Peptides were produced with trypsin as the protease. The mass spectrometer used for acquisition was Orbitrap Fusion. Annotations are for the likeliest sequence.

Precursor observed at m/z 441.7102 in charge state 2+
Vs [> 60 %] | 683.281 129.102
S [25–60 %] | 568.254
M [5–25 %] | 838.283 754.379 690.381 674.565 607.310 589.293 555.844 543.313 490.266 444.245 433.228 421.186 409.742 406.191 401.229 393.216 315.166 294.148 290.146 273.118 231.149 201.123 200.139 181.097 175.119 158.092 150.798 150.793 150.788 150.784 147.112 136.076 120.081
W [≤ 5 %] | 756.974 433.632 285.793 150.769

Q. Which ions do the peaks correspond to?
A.
y1 175.12
y2 290.15
y3 421.19
y4 568.25
y5 683.28
y6++ 406.19
b2 200.14
b3 315.17
y1-NH3 158.09
y2-NH3 273.12
Imm-F 120.08

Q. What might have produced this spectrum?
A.
#1 AKDFMDR | 99%

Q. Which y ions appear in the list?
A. y1, y2, y3, y4, y5 and y6.